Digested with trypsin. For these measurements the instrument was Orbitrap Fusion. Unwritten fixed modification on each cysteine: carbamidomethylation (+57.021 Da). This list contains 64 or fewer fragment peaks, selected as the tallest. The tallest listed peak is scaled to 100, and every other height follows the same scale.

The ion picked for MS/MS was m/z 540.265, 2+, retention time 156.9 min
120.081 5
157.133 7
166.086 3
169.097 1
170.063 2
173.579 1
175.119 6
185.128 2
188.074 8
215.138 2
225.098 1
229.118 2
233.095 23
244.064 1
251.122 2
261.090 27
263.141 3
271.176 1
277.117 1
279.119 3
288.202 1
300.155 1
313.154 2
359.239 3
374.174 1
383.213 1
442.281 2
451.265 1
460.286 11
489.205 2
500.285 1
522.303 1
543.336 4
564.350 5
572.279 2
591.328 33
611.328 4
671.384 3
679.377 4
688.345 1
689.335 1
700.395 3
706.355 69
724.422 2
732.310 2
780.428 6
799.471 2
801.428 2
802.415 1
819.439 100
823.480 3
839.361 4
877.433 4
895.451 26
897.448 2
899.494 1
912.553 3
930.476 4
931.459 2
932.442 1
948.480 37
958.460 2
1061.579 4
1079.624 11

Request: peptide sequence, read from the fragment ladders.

Since the precursor at m/z 540.265 has charge 2+, its neutral mass is 1078.515 Da.

Start at 19.018 (water plus a proton) and follow the y series from the C-terminus:
y1 175.119: +156.101 = R
y2 288.202: +113.083 = L/I
y3 359.239: +71.037 = A
y4 460.286: +101.047 = T
y5 591.328: +131.042 = M
y6 706.355: +115.027 = D
y7 819.439: +113.084 = L/I
y8 948.480: +129.041 = E
Subtracting the last y ion from MH+: 131.04 = M

Series: b; read from: N-terminus; start: a proton (1.007):
b2 261.090: +260.083 = a gap that fits E + M (order open)
b3 374.174: +113.084 = L/I
b4 489.205: +115.031 = D

Assigned peptide MEIDMTALR, theoretical mass 1078.515 Da. The steps do not tell L from I, so the letters chosen there are not shown by the ladders.

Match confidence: high
Peak annotations: 157.133 (int(AL-CO)); 175.119 (y1); 185.128 (int(AL)); 229.118 (int(ID)); 233.095 (a2); 261.090 (b2); 271.176 (y2-NH3); 288.202 (y2); 359.239 (y3); 374.174 (b3); 442.281 (y4-H2O); 460.286 (y4); 489.205 (b4); 591.328 (y5); 688.345 (y6-H2O); 706.355 (y6); 801.428 (y7-H2O); 802.415 (y7-NH3); 819.439 (y7); 930.476 (y8-H2O); 931.459 (y8-NH3); 948.480 (y8)